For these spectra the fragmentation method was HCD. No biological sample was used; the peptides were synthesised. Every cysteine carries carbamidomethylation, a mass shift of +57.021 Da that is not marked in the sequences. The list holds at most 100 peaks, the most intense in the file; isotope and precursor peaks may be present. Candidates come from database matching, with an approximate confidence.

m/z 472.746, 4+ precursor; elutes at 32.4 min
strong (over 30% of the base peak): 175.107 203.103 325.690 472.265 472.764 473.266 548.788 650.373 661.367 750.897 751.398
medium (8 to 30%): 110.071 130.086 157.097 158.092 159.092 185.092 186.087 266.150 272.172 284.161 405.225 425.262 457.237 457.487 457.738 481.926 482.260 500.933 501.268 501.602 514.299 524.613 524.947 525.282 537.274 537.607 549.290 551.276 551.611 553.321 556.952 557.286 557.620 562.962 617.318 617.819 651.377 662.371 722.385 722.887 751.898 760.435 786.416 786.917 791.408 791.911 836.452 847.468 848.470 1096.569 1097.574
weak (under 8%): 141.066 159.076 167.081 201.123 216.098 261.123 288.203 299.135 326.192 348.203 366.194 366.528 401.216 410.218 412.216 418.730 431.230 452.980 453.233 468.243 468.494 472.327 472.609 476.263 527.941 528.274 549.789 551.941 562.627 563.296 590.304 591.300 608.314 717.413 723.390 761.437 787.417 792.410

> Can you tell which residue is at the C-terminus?
Arginine, i.e. R.

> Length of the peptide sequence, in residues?
Residues: 16.

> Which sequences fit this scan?
TTNAGPLHPYWPQHLR
How sure: 0.99

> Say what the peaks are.
288.203: y2+, 425.262: y3+, 553.321: y4+, 650.373: y5+, 325.690: y5++, 836.452: y6+, 418.730: y6++, 1096.569: y8+, 548.788: y8++, 366.194: y8+++, 617.318: y9++, 722.385: y11++, 481.926: y11+++, 750.897: y12++, 500.933: y12+++, 786.416: y13++, 524.613: y13+++, 562.627: y14+++, 203.103: b2+, 158.092: y1-NH3+, 410.218: y6-NH3++, 185.092: b2-H2O+, 299.135: b3-H2O+, 175.107: a2+, 468.243: prec-H2O++++, 468.494: prec-NH3++++, 186.087: int NA, 216.098: int TN, 261.123: int PY, 348.203: int PLH, 405.225: int GPLH, 476.263: int PQHL, 110.071: imm(H), 159.092: imm(W), 326.192: y5++ 13C, 366.528: y8+++ 13C, 482.260: y11+++ 13C, 501.268: y12+++ 13C, 501.602: y12+++ 13C2, 524.947: y13+++ 13C, 525.282: y13+++ 13C2, 549.290: y8++ 13C, 549.789: y8++ 13C2, 562.962: y14+++ 13C, 563.296: y14+++ 13C2, 617.819: y9++ 13C, 651.377: y5+ 13C, 722.887: y11++ 13C, 723.390: y11++ 13C2, 751.398: y12++ 13C, 751.898: y12++ 13C2, 786.917: y13++ 13C, 787.417: y13++ 13C2, 1097.574: y8+ 13C

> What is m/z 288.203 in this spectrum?
The ion observed at m/z 288.203 is y2+. It represents the last 2 residues (LR), charge 1+.

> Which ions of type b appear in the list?
b2.

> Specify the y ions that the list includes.
y2, y3, y4, y5, y6, y8, y9, y11, y12, y13 and y14.